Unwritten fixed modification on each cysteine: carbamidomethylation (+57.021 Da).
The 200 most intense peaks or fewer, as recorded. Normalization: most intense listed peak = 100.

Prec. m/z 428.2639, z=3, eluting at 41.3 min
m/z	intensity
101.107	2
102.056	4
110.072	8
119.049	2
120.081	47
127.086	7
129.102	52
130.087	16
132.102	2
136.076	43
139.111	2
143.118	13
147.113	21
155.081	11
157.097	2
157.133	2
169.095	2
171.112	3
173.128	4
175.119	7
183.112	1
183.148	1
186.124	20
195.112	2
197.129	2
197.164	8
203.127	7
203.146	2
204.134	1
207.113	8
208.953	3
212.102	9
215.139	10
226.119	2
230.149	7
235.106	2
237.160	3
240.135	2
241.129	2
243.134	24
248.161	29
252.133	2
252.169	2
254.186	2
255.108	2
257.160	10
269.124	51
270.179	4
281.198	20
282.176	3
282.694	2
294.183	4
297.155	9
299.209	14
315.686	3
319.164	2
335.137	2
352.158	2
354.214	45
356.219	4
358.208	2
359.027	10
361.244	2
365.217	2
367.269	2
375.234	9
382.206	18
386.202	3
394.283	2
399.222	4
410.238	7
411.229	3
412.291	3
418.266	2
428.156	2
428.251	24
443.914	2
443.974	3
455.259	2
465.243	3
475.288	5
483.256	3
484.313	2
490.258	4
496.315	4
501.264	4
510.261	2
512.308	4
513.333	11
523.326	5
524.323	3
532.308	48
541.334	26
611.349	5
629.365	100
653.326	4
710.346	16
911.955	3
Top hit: GKIEILPGGGITK
Certainty: 99%
Lower-ranked matches: none
Calculated mass: 1281.7656 Da
Precursor mass error: +3.3 ppm
Matched intensity: 51%
Backbone bonds with an ion: 10 of 12
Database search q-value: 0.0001
From protein: PF03932 family protein CutC (cutC, A0A0B7GXN4)
Position in protein: 172-184
Precursor neutral mass: 1281.770 Da
Stretches of unproven order: G1-K2, E4-I5
Matched peaks: 101.11 immonium K, 102.06 immonium E, 129.10 y1-H2O, 130.09 y1-NH3, 147.11 y1, 169.10 b2-NH3, 186.12 b2, 212.10 internal-PGG, 230.15 y2-H2O, 248.16 y2, 269.12 internal-PGGG, 281.20 b3-H2O, 299.21 b3, 356.22 internal-IEI, 361.24 y3, 382.21 internal-PGGGI, 410.24 b4-H2O, 418.27 y4, 475.29 y5, 483.26 internal-PGGGIT, 484.31 internal-KIEI, 523.33 b5-H2O, 532.31 y6, 541.33 b5, 611.35 y7-H2O, 629.37 y7

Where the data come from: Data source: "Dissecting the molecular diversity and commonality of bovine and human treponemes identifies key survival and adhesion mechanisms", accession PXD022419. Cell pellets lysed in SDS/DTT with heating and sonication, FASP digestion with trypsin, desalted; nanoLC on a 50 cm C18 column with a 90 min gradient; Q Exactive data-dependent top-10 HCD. Sample details: material: cell pellet. The protease used was trypsin. Data were collected on Q Exactive.